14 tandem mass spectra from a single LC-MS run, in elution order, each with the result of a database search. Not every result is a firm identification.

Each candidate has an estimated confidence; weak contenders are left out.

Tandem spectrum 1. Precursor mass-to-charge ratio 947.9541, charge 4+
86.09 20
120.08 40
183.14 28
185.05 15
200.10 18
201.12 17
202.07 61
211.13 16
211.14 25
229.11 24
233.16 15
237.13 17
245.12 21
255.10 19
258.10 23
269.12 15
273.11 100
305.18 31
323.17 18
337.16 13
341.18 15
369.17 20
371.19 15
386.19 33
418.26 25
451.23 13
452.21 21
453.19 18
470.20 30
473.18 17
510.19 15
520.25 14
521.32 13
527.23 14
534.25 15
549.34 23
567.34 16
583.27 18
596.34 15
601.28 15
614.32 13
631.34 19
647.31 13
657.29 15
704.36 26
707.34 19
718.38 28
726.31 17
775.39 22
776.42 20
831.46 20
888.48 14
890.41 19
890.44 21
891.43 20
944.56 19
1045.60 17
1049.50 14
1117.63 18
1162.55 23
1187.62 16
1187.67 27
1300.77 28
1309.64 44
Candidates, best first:
1. QASVTMGPSGNGGAAGAFLDAALAQHVFNSAN[+0.9840]AGNDLSAK [25%]
2. QASVTMGPSGN[+0.9840]GGAAGAFLDAALAQHVFNSANAGNDLSAK [20%]
3. QASVTMGPSGNGGAAGAFLDAALAQHVFNSANAGNDLSAK isolated at M+1 [10%]
4. anything else [45%]
Ion assignments (first sequence): y3 at 305.18, y4 at 418.26, y7 at 704.36, y8 at 775.39, y9 at 890.41, y12 at 1162.55, b2 at 200.10, y21-NH3^2 at 1049.50, b3-H2O at 269.12, b4-NH3 at 369.17, b7-H2O at 657.29, imm L/I at 86.09, imm F at 120.08

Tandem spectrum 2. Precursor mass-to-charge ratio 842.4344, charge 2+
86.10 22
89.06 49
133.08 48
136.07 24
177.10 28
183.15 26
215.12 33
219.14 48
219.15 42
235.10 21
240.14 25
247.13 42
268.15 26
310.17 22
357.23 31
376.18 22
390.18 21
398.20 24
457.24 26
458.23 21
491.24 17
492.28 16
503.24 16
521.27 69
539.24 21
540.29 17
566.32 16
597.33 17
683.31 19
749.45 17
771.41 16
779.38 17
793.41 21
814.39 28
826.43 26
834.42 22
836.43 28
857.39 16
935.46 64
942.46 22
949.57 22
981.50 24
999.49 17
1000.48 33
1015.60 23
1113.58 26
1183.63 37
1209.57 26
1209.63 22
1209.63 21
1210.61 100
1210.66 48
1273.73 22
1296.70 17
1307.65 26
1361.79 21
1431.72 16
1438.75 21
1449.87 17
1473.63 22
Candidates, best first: not identified

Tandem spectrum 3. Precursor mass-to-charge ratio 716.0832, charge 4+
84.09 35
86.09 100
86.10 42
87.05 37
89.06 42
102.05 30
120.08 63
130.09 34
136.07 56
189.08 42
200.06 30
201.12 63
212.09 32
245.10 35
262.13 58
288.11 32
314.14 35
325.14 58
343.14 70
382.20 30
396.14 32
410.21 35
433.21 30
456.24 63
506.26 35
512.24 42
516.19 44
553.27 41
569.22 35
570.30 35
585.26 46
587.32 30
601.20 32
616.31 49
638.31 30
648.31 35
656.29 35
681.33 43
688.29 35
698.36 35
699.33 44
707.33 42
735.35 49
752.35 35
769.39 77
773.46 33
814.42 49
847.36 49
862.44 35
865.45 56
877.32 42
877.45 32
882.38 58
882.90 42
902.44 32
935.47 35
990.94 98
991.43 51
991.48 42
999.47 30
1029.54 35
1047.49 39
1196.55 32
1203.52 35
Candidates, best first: no reliable match

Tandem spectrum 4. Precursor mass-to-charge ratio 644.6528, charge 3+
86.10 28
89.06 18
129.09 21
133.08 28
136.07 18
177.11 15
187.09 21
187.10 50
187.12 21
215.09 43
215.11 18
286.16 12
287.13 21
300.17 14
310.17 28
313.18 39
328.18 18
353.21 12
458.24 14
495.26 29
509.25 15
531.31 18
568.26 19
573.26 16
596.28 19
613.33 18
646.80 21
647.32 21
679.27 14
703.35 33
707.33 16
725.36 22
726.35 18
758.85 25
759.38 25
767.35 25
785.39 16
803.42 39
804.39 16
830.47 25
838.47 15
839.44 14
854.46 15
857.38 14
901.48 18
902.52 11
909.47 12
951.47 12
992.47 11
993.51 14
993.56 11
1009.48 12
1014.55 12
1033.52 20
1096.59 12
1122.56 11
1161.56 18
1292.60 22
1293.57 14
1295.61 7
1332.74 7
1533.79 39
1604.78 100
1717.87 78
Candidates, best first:
1. DVLAQLMEH[+57.0215]LETGQYK [25%]
2. DVLAQLME[+57.0215]HLETGQYK [5%]
3. anything else [70%]
Same sequence; the site is what is uncertain.
Ion assignments (first sequence): y4 at 495.26, y9 at 1161.56, y10 at 1292.60, y10^2 at 646.80, y11^2 at 703.35, y13 at 1604.78, y14 at 1717.87, y6-H2O at 707.33, y12-NH3^2 at 758.85, imm Y at 136.07

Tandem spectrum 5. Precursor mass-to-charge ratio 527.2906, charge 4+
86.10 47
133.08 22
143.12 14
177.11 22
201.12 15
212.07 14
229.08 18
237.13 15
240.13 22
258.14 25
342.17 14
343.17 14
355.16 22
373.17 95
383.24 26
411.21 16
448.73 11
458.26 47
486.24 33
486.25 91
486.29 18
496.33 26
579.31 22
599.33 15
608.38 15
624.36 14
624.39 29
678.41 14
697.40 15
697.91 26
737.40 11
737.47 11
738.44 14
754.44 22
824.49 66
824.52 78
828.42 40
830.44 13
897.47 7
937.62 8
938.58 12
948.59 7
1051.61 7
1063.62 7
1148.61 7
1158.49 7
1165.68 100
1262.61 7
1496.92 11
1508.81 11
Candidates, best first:
1. [+57.0215]-ISDILNDINNISLQLHVK [75%]
2. anything else [25%]
Ion assignments: y3 at 383.24, y4 at 496.33, y5 at 624.39, y6 at 737.47, y7 at 824.49, y9 at 1051.61, y10 at 1165.68, y12^2 at 697.40, b2 at 258.14, b3 at 373.17, b4 at 486.25, b5 at 599.33, b7 at 828.42, b3-H2O at 355.16, a1 at 143.12, a4 at 458.26, imm L/I at 86.10

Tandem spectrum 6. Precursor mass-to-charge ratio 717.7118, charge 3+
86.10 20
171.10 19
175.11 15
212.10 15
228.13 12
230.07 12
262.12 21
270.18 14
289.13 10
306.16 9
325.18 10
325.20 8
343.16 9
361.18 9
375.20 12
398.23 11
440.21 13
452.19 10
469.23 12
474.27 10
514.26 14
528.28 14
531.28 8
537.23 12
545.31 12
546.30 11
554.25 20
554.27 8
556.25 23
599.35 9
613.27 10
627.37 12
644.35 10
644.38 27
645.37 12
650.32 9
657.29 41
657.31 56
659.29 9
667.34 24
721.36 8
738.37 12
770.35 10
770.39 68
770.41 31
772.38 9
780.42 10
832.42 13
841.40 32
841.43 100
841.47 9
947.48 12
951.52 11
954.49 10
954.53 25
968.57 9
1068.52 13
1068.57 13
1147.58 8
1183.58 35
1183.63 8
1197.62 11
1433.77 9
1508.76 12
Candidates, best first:
1. VAVFNLPNLNN[+0.9840]LAITSYMR [50%]
2. VAVFNLPNLN[+0.9840]NLAITSYMR [45%]
Same sequence; the site is what is uncertain.
Taxon: Helicobacter pylori
Ion assignments (first sequence): y2 at 306.16, y3 at 469.23, y4 at 556.25, y5 at 657.29, y6 at 770.39, y7 at 841.43, y8 at 954.49, y10 at 1183.58, b3 at 270.18, b5 at 531.28, b6 at 644.38, b9 at 968.57, b11 at 1197.62, y2-NH3 at 289.13, y3-NH3 at 452.19, b5-NH3 at 514.26, b9-NH3 at 951.52, int. PN at 212.10, int. NL at 228.13, int. FN at 262.12, int. VFNL at 474.27, int. PNLNN[+0.9840] at 554.25, int. PNLNN[+0.9840]L at 667.34, imm L/I at 86.10

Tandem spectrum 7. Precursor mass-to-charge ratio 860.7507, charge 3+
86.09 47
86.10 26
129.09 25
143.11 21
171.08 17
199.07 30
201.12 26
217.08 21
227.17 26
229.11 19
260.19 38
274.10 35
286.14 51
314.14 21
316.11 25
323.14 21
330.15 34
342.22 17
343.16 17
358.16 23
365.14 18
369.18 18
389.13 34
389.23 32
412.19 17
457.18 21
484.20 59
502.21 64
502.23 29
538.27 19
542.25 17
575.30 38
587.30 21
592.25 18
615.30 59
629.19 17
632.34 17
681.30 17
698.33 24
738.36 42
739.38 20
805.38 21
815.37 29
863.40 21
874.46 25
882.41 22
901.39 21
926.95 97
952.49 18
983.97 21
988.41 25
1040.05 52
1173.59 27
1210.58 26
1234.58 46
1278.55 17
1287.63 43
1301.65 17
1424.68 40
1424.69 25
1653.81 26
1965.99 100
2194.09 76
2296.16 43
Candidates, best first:
1. LGDTDLIAEVEHD[+57.0215]YTIYGEELK [25%]
2. LGDTDLIAEVEH[+57.0215]DYTIYGEELK [10%]
3. anything else [65%]
Same sequence; the site is what is uncertain.
Ion assignments (first sequence): y5 at 575.30, y6 at 738.36, y8 at 952.49, y10 at 1287.63, y11 at 1424.68, y15^2 at 926.95, y18 at 2194.09, b3 at 286.14, b5 at 502.21, b6 at 615.30, y14-H2O^2 at 882.41, b4-H2O at 369.18, b5-H2O at 484.20, a6 at 587.30, int. GDT at 274.10, int. GEE at 316.11, int. EVE at 358.16, int. GDTD at 389.13

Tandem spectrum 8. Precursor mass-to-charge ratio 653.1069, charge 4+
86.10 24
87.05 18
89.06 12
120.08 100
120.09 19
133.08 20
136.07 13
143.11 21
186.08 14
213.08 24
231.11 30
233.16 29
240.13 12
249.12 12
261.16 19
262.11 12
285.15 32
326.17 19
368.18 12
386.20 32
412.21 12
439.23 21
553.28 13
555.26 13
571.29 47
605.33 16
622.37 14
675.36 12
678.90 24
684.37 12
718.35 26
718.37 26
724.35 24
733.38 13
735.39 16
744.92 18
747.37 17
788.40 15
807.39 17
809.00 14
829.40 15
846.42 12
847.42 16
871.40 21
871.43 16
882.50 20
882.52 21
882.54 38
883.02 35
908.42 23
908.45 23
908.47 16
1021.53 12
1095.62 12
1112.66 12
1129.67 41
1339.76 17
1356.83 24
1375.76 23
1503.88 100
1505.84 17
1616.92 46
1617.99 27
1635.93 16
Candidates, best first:
1. [+57.0215]-INTANFQFLFNLGLRMNLARAK [40%]
2. anything else [60%]
Ion assignments: y10 at 1129.67, y12^2 at 678.90, y13 at 1503.88, y14 at 1616.92, y15^2 at 882.52, b3 at 386.20, b5 at 571.29, b6 at 718.35, b7 at 846.42, y12-NH3 at 1339.76, b4-H2O at 439.23, b5-H2O at 553.28, b7-NH3 at 829.40, imm L/I at 86.10, y15^2 iso1 at 883.02

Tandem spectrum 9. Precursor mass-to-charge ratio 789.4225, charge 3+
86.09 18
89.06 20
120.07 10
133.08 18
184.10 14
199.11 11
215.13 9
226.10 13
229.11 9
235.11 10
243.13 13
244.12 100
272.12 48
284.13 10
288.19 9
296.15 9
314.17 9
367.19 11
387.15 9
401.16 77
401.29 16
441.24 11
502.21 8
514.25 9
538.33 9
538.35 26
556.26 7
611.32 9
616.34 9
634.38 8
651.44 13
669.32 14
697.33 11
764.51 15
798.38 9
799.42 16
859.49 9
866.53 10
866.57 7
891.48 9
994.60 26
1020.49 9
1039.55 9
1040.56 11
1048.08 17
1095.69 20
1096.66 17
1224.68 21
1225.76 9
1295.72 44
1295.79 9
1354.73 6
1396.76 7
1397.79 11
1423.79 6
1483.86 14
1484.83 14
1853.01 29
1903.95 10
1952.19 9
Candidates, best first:
1. [+57.0215]-DVEIAAINSTAETETLLHLIR [65%]
2. D[+57.0215]VEIAAINSTAETETLLHLIR [5%]
3. anything else [30%]
Same sequence; the site is what is uncertain.
Ion assignments (first sequence): y3 at 401.29, y4 at 538.35, y5 at 651.44, y6 at 764.51, y8 at 994.60, y10 at 1224.68, y11 at 1295.72, y12 at 1396.76, y14^2 at 799.42, y16^2 at 891.48, y17 at 1853.01, y19^2 at 1048.08, b2 at 272.12, b3 at 401.16, b4 at 514.25, y19-NH3^2 at 1039.55, a2 at 244.12, int. EI at 243.13

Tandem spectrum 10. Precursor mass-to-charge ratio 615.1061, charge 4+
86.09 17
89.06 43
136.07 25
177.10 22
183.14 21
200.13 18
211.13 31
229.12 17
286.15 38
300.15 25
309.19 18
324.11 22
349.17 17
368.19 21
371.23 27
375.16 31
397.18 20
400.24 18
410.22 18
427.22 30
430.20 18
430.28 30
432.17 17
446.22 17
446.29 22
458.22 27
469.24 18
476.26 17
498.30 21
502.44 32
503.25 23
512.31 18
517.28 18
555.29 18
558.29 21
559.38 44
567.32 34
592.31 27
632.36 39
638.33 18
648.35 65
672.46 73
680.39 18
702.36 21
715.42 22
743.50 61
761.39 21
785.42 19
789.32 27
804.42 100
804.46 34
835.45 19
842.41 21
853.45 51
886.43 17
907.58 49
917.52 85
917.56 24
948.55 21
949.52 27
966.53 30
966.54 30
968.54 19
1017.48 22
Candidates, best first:
1. KAHQSLSTIPLSSSLYAIISVLK isolated at M+1 [45%]
2. KAHQSLSTIPISSSLYAIISVLK isolated at M+1 [45%]
These differ only by I and L, which have the same mass.
Ion assignments (first sequence): y4 at 446.29, y5 at 559.38, y6 at 672.46, y7 at 743.50, b8 at 853.45, b8^2 at 427.22, b9 at 966.53, b12^2 at 632.36, b18^2 at 949.52, b6-NH3 at 648.35, b7-NH3^2 at 368.19, b8-H2O at 835.45

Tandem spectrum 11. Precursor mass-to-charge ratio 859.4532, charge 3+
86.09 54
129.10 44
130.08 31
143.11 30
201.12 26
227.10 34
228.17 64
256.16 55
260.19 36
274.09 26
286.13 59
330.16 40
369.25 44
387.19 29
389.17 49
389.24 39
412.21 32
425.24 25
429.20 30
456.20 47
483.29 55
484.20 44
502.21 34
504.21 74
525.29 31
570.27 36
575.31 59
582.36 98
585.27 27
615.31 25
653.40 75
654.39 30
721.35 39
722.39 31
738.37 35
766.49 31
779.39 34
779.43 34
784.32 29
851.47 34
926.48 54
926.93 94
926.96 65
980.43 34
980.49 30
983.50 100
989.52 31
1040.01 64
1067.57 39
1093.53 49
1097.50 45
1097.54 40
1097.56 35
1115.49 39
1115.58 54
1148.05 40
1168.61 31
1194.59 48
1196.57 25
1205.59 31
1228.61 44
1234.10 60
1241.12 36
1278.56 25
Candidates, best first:
1. [+57.0215]-VVINVALPYQDLTIMQAC[+57.0215]LETK [40%]
2. anything else [60%]
Ion assignments: y6 at 721.35, y8 at 980.43, y9 at 1093.53, y10 at 1194.59, b2 at 256.16, b3 at 369.25, b4 at 483.29, b5 at 582.36, b6 at 653.40, b7 at 766.49, y1-NH3 at 130.08, a2 at 228.17, int. DLT at 330.16, int. PYQD at 504.21

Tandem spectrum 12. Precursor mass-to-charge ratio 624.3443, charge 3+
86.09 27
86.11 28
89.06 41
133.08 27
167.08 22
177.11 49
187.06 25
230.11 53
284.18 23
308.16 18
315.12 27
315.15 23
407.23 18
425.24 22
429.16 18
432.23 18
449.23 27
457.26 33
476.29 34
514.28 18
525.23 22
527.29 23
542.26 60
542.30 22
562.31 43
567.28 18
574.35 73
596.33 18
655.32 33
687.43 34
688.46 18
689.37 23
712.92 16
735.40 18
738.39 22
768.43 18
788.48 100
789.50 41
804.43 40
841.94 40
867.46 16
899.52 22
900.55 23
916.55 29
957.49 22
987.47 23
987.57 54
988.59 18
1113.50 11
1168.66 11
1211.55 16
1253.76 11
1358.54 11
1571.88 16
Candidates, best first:
1. DAQNLLTQAQTIVNTLK [90%]
Calculated monoisotopic mass: 1870.0160 Da
Matched intensity: 25%
Ion assignments: y5 at 574.35, y6 at 687.43, y7 at 788.48, y9 at 987.57, b4 at 429.16, b5 at 542.26, y8-NH3 at 899.52, y13-H2O^2 at 712.92

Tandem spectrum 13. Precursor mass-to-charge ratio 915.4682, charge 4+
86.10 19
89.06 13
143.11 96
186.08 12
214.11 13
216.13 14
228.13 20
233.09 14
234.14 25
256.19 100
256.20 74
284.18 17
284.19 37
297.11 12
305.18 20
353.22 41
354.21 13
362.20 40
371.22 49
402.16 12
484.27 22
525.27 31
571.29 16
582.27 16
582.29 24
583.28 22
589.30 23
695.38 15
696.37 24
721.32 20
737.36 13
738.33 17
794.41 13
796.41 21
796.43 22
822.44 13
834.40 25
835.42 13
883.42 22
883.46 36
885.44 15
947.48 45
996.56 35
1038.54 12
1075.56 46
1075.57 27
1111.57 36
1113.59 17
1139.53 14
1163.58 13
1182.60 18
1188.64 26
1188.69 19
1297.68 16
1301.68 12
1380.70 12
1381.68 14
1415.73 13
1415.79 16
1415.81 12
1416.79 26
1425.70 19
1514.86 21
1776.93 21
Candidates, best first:
1. [+57.0215]-IISMSPPSSGGTHLIQILNVMENADLSTLGYGASK [35%]
2. anything else [65%]
Ion assignments: y3 at 305.18, y4 at 362.20, y5 at 525.27, y6 at 582.29, y7 at 695.38, y8 at 796.41, y9 at 883.46, y11 at 1111.57, y12 at 1182.60, y14 at 1425.70, y17^2 at 885.44, y34^3 at 1163.58, b2 at 284.19, b5 at 589.30, b17 at 1776.93, y12-NH3^2 at 583.28, b3-H2O at 353.22, b4-H2O at 484.27, b5-H2O at 571.29, a2 at 256.20, imm L/I at 86.10

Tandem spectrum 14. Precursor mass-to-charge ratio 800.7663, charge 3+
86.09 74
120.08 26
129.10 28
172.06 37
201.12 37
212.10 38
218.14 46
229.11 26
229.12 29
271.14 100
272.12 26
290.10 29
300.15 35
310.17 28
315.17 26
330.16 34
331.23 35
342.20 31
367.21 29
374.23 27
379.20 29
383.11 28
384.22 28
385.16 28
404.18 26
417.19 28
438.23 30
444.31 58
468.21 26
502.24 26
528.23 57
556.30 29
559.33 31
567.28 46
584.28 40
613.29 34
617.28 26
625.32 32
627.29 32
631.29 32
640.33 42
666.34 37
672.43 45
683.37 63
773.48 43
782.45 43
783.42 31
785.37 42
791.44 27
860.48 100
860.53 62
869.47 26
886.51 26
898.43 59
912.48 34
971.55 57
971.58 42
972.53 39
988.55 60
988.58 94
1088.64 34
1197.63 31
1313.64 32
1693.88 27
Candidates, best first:
1. NGVLAEVVESSDLVQ[+0.9840]SAIDLIVK isolated at M+1 [20%]
2. N[+0.9840]GVLAEVVESSDLVQSAIDLIVK isolated at M+1 [15%]
3. NGVLAEVVESSDLVQSAIDLIVK isolated at M+2 [10%]
4. anything else [55%]
The 1 Da shift has two readings: isotope or deamidation.
Ion assignments (first sequence): b3 at 271.14, b4 at 384.22, b7 at 683.37, b8 at 782.45, b13 at 1313.64, b5-NH3 at 438.23, b6-NH3 at 567.28, b7-NH3 at 666.34, imm L/I at 86.09

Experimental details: Conditions of this sample: organism: Helicobacter pylori. Proteins were proteolysed with trypsin.